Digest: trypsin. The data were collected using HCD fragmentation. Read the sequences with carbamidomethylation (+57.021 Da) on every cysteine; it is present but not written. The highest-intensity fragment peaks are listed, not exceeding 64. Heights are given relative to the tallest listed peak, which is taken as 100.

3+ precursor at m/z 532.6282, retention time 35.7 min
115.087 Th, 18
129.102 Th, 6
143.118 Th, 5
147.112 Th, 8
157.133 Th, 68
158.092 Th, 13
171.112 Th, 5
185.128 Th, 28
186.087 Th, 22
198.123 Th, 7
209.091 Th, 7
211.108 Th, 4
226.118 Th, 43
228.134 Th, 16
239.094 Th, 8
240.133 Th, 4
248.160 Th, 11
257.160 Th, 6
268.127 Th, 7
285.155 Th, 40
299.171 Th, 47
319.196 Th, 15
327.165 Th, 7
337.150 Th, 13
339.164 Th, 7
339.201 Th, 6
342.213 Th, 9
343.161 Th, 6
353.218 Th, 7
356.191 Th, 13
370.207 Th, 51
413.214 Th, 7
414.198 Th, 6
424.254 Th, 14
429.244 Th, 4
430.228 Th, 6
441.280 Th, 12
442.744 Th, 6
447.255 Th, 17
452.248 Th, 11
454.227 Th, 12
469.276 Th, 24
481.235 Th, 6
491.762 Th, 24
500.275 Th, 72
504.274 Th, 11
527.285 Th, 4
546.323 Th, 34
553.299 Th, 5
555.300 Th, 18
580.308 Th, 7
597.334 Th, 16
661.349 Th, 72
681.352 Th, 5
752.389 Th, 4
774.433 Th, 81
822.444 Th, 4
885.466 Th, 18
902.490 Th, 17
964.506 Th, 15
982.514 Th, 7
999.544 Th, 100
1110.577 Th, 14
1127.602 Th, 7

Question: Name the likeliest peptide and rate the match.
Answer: ALNAVQPQLDVQATK, probability 99%

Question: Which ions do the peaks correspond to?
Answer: 129.102 y1-H2O; 143.118 internal-AV-CO; 147.112 y1; 157.133 a2; 158.092 internal-NA-CO; 171.112 internal-AV; 185.128 b2; 186.087 internal-NA; 198.123 internal-QP-CO; 226.118 internal-QP; 228.134 internal-LN; 248.160 y2; 285.155 internal-NAV; 299.171 b3; 319.196 y3; 339.201 internal-PQL; 342.213 a4; 343.161 internal-DVQ; 370.207 b4; 413.214 internal-NAVQ; 414.198 internal-DVQA; 429.244 y4-H2O; 430.228 y4-NH3; 441.280 a5; 442.744 y8-H2O^2; 447.255 y4; 452.248 b5-NH3; 454.227 internal-PQLD; 469.276 b5; 491.762 y9-NH3^2; 500.275 y9^2; 546.323 y5; 553.299 internal-PQLDV; 555.300 y10-H2O^2; 580.308 b6-NH3; 597.334 b6; 661.349 y6; 681.352 internal-PQLDVQ; 774.433 y7; 822.444 b8; 885.466 y8-NH3; 902.490 y8; 982.514 y9-NH3; 999.544 y9; 1110.577 y10-NH3; 1127.602 y10